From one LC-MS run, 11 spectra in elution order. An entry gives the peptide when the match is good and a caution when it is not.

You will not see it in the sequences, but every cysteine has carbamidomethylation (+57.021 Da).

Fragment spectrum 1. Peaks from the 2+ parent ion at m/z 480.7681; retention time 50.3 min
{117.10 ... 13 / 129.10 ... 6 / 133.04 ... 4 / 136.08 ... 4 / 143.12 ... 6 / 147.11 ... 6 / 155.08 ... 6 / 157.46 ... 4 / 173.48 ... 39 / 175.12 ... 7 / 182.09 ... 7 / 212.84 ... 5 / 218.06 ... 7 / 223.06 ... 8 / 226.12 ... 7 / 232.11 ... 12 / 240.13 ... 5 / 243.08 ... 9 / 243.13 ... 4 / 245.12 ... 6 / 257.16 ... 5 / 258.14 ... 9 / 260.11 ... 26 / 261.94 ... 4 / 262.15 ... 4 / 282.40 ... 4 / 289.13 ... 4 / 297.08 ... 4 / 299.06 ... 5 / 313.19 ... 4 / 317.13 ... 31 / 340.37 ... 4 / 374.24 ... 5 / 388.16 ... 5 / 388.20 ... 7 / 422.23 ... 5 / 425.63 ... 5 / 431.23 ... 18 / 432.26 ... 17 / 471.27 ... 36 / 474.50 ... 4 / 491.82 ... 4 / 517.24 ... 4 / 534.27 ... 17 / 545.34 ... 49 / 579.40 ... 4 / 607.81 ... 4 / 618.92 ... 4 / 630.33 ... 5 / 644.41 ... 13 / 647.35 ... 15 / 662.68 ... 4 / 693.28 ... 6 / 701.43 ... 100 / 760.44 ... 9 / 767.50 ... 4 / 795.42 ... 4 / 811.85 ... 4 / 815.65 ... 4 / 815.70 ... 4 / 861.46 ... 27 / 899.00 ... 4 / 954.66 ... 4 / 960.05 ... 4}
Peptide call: VCGVLAVSR (prob. 99%)
Ion assignments:
  133.04 C(cam) immonium
  175.12 y1
  218.06 int(CG)
  232.11 a2
  240.13 int(AVS-H2O)
  245.12 y2-NH3
  258.14 int(AVS)
  260.11 b2
  262.15 y2
  289.13 a3
  317.13 b3
  422.23 y8-H2O++
  431.23 y8++
  432.26 y4
  545.34 y5
  644.41 y6
  701.43 y7
  861.46 y8

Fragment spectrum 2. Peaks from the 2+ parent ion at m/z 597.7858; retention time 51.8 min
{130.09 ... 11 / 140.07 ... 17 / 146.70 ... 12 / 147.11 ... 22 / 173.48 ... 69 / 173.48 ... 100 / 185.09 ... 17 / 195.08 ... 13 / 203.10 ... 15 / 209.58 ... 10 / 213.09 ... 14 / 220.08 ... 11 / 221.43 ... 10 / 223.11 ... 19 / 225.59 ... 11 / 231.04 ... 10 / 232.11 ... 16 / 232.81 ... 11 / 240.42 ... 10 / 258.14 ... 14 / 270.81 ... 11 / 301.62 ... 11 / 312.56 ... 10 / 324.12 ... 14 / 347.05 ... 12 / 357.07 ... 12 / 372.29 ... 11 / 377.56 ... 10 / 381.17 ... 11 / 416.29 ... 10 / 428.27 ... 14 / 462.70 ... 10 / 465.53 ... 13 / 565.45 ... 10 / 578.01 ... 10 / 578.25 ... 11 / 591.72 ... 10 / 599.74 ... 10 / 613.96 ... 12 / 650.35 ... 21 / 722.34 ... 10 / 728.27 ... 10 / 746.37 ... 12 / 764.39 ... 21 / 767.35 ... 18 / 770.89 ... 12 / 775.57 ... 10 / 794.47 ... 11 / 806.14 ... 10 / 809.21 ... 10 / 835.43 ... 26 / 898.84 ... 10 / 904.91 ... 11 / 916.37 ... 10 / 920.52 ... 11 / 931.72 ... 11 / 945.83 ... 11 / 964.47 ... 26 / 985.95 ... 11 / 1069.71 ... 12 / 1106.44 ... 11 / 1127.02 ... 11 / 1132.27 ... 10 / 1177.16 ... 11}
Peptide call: ETEANNFLEK (prob. 99%)
Ion assignments:
  130.09 y1-NH3
  147.11 y1
  203.10 a2
  213.09 b2-H2O
  258.14 y2-H2O
  650.35 y5
  764.39 y6
  835.43 y7
  964.47 y8

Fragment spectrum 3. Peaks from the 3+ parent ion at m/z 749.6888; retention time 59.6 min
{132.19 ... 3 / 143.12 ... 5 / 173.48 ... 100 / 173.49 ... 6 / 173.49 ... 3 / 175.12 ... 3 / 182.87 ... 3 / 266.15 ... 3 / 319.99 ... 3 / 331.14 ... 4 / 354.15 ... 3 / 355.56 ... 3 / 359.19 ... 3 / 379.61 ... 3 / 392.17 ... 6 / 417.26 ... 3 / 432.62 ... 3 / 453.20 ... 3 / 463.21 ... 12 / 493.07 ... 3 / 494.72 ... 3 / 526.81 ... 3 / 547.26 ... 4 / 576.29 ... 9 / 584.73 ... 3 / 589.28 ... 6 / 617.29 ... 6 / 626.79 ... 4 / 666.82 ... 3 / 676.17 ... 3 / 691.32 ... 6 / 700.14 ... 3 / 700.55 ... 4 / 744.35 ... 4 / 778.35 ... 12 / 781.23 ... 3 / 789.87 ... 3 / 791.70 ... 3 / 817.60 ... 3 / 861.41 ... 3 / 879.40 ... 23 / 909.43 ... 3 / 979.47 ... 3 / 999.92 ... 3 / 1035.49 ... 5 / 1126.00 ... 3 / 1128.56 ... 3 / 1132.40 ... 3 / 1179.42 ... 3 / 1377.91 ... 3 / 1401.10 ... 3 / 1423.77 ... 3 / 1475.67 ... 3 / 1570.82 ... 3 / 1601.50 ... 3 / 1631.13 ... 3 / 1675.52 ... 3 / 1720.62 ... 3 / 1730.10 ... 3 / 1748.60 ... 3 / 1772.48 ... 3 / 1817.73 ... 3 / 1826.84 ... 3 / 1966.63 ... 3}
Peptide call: AVCVVHNETTTGVTSDIAGCR (prob. 99%)
Ion assignments:
  143.12 a2
  175.12 y1
  331.14 b3
  359.19 int(TTGV)
  392.17 y3
  463.21 y4
  547.26 b10-H2O++
  576.29 y5
  691.32 y6
  778.35 y7
  879.40 y8
  909.43 b8
  1035.49 y10

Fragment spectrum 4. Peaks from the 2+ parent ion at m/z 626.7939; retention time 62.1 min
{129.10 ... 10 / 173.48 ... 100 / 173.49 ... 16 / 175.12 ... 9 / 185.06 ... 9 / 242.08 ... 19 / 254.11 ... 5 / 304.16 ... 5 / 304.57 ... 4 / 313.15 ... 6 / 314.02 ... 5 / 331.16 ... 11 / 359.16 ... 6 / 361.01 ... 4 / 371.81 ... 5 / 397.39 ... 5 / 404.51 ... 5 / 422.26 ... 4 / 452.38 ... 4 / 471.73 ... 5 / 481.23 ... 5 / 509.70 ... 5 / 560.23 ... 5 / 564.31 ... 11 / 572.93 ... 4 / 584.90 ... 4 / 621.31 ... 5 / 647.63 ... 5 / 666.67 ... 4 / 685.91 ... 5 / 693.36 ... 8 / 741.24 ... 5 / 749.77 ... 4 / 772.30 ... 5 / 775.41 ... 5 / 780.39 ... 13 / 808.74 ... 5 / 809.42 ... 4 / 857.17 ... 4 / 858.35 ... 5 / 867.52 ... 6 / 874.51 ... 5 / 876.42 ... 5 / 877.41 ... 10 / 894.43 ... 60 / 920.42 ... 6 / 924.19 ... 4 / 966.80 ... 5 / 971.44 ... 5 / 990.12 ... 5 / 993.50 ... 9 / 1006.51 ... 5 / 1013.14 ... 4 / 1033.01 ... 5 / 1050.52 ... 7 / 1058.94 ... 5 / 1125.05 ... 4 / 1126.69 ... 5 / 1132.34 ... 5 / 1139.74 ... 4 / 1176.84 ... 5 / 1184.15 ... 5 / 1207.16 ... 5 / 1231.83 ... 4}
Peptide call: DSGVNSEFLER (prob. 99%)
Ion assignments:
  175.12 y1
  185.06 b2-H2O
  242.08 b3-H2O
  304.16 y2
  331.16 a4
  359.16 b4
  560.23 b6
  564.31 y4
  693.36 y5
  780.39 y6
  876.42 y7-H2O
  877.41 y7-NH3
  894.43 y7
  993.50 y8
  1050.52 y9

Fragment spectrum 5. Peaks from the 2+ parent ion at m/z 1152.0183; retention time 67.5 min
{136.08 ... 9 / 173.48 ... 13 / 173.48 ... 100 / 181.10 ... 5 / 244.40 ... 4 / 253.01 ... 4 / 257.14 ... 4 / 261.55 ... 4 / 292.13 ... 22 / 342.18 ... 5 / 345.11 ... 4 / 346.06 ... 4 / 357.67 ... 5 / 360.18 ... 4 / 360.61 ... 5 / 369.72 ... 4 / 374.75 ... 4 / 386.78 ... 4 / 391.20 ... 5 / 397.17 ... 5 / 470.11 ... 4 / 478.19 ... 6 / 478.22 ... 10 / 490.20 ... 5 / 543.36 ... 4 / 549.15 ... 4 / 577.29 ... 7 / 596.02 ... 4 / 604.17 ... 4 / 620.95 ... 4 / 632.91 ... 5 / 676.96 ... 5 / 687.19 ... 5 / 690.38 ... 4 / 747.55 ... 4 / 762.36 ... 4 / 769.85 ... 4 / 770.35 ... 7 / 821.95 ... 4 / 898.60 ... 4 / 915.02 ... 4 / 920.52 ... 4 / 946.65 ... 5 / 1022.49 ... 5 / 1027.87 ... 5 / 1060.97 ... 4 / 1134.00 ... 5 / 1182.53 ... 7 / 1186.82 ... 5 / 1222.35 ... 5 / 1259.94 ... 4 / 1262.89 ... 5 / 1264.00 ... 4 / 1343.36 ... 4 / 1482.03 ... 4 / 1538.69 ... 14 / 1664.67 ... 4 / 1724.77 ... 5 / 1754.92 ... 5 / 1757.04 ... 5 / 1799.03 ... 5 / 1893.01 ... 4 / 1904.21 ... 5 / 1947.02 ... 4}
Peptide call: YQVDASTPTGTCATCIVSSER (prob. 90%)
Ion assignments:
  136.08 Y immonium
  292.13 b2
  391.20 b3
  478.22 y4
  577.29 y5
  690.38 y6
  769.85 y14++
  770.35 y14++ M+1
  1022.49 y9
  1182.53 y10
  1538.69 y14

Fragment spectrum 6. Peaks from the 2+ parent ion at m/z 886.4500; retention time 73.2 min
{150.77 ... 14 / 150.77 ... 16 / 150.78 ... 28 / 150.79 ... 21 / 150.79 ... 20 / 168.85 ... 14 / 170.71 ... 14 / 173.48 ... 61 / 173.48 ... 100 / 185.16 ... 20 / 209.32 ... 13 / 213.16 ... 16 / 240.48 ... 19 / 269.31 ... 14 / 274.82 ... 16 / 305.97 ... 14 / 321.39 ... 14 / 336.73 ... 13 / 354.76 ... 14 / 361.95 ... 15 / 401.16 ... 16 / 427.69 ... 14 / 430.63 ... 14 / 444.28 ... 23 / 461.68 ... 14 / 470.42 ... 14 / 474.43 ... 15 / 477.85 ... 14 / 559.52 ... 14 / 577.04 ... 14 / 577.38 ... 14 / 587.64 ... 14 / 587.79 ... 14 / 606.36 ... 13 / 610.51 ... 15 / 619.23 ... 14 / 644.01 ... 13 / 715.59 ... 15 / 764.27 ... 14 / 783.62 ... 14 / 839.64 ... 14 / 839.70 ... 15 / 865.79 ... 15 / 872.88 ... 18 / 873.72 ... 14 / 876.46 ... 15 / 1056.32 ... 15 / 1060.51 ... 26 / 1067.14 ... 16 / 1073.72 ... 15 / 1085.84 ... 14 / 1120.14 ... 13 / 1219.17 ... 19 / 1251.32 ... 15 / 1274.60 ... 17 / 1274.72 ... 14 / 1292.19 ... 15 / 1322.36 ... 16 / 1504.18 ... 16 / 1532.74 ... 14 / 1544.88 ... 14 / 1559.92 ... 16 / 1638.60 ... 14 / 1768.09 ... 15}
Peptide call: IVEGVDVGVDGGCAPLSK (prob. 60%)
Ion assignments:
  185.16 a2
  213.16 b2
  444.28 y4
  1060.51 y11
  1274.60 y13

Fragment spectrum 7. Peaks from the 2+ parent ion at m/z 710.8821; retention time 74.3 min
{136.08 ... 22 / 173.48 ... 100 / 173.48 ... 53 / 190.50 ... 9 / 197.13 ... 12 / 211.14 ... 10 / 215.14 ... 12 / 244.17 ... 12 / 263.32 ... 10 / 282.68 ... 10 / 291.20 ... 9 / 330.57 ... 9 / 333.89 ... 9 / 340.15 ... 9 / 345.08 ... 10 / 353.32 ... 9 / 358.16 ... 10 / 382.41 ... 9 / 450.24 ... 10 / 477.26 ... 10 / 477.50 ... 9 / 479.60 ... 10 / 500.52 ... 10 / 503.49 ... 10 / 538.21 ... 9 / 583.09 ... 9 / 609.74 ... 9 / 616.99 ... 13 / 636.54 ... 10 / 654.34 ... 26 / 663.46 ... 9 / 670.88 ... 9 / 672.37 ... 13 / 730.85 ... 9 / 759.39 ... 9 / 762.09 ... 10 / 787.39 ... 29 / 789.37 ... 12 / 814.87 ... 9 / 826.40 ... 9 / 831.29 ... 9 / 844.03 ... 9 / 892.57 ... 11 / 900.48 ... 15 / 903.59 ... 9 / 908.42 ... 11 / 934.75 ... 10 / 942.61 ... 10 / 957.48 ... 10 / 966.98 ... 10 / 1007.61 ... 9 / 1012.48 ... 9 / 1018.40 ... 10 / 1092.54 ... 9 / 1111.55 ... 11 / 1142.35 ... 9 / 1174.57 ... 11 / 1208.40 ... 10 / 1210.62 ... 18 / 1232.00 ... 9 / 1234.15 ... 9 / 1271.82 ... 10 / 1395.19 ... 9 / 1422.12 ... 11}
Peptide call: IPVVWDEQHIGK (prob. 90%)
Ion assignments:
  211.14 b2
  654.34 y11++
  826.40 y7
  1012.48 y8
  1111.55 y9
  1210.62 y10
Further peaks fit a co-eluting peptide: ELDYLDGAVSNPK (2+, m/z 710.85): y2 244.17, b3 358.16, y7 672.37, y8 787.39, y9 900.48

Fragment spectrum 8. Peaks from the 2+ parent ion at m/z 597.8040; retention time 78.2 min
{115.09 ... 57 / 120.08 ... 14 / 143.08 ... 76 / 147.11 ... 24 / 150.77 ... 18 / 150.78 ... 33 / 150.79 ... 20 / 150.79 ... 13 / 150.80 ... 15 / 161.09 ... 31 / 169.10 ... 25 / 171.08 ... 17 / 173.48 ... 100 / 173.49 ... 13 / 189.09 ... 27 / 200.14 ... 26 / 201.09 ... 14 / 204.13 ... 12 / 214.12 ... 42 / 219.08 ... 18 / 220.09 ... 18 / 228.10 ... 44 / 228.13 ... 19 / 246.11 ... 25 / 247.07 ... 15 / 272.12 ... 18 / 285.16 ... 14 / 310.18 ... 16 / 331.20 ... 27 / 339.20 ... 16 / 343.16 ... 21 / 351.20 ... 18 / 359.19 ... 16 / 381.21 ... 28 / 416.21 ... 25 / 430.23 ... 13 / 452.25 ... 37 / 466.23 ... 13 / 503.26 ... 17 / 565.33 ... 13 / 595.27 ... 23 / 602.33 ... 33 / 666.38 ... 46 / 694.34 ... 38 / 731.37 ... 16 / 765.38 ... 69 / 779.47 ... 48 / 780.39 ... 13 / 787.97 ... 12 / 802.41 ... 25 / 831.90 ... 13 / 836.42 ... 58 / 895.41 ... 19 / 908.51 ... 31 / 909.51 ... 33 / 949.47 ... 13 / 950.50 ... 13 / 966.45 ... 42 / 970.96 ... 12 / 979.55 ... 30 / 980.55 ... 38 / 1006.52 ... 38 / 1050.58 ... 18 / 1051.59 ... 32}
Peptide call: TSGLAAVEDFGK (prob. 99%)
Ion assignments:
  120.08 F immonium
  147.11 y1
  161.09 a2
  171.08 b2-H2O
  189.09 b2
  204.13 y2
  228.10 b3-H2O
  246.11 b3
  331.20 a4
  351.20 y3
  359.19 b4
  430.23 b5
  466.23 y4
  595.27 y5
  694.34 y6
  765.38 y7
  836.42 y8
  1006.52 y10
Further peaks fit a co-eluting peptide: AAAAELTLAAYK (2+, m/z 596.83): b2 143.08, b3 214.12, b4 285.16, y2 310.18, y3 381.21, y4 452.25, y5 565.33, y6 666.38, y7 779.47, y8 908.51, y9 979.55, y10 1050.58

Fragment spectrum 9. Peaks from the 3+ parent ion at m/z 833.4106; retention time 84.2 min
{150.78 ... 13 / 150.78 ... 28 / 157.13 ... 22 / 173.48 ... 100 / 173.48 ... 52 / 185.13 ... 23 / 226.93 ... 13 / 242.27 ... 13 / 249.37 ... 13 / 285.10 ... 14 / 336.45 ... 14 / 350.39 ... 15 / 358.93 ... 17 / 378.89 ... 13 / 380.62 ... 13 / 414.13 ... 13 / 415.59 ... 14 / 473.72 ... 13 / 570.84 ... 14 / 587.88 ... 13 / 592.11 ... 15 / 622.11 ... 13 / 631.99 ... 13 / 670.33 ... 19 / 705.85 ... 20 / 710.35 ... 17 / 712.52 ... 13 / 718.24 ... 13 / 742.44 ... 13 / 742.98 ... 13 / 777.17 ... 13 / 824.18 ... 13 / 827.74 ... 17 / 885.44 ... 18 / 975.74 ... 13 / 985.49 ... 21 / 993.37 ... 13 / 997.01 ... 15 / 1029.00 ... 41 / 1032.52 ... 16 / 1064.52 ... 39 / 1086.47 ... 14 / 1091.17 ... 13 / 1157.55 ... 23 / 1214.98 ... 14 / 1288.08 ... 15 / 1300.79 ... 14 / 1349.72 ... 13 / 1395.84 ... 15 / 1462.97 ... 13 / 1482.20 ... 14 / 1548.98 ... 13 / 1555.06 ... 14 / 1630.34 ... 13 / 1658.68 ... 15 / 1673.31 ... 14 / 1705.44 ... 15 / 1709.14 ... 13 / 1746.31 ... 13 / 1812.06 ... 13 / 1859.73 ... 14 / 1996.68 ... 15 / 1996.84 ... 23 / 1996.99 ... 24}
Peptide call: LAGEASEAM[Oxidation]VLAAEHDNDGTLLVR (prob. 90%)
Ion assignments:
  157.13 a2
  185.13 b2
  670.33 y12++
  705.85 y13++
  827.74 parent-NH3+++
  885.44 y16++
  985.49 y18++
  997.01 y19-CH4SO++
  1029.00 y19++
  1032.52 y20-CH4SO++
  1064.52 y20++
  1157.55 y22++

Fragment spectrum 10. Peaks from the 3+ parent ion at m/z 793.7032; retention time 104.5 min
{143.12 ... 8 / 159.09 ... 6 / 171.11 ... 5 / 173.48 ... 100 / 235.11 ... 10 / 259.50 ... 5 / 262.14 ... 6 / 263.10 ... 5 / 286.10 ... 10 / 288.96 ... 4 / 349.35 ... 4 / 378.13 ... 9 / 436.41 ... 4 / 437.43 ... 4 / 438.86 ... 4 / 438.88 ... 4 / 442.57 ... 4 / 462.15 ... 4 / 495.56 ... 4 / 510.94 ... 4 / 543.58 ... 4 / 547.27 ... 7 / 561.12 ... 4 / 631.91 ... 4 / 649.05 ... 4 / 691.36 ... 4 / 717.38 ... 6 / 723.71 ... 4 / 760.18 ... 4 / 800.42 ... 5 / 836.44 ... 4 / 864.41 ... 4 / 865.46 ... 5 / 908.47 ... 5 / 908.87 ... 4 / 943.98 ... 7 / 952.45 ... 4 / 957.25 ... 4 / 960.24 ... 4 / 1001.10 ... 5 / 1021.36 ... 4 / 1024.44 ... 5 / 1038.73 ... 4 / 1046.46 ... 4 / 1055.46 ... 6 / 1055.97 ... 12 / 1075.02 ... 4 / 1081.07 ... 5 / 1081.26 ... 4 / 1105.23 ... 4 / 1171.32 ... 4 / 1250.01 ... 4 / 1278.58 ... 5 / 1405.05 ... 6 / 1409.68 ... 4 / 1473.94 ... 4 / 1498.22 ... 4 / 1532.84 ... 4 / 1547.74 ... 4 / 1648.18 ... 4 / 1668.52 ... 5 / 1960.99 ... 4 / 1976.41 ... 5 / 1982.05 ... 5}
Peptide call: GLVPLSNTNGESWCM[Oxidation]GLDGLDK (prob. 90%)
Ion assignments:
  143.12 a2
  159.09 W immonium
  171.11 b2
  262.14 y2
  547.27 y5
  717.38 y7
  800.42 y8-CH4SO
  864.41 y8
  1024.44 y9
  1046.46 y19-H2O++
  1055.46 y19++
  1055.97 y19++ M+1

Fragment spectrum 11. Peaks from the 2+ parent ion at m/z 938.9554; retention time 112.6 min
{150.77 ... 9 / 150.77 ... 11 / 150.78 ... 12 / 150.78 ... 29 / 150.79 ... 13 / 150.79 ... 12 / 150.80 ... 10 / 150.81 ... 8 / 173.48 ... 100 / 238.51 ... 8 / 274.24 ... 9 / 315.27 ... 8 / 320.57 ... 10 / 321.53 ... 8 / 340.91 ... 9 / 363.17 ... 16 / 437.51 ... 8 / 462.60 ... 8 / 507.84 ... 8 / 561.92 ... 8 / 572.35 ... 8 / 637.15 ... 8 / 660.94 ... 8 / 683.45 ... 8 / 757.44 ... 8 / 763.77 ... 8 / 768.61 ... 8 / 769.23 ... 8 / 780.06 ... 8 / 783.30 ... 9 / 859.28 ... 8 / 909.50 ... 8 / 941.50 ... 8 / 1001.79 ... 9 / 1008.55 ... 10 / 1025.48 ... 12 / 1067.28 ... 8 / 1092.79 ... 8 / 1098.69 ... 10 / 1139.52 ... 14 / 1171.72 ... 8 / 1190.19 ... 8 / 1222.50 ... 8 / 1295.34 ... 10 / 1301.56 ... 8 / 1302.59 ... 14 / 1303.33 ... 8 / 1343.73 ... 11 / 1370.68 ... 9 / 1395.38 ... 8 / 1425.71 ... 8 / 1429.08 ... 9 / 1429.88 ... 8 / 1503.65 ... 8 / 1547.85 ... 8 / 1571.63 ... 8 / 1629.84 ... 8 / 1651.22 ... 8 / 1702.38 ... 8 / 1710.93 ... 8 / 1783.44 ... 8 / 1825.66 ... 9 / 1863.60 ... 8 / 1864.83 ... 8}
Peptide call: YAQLVYNGFWFSPER (prob. 90%)
Ion assignments:
  363.17 b3
  1025.48 y8
  1139.52 y9
  1302.59 y10

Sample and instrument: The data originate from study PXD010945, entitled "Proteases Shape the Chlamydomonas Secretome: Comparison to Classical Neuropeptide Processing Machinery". The specimen is from Chlamydomonas reinhardtii. Sample conditions: material: soluble secretome of mating gametes; extract: SDS-PAGE gel slice, tryptic digest. The protease here was trypsin. Instrument: Orbitrap Fusion, HCD.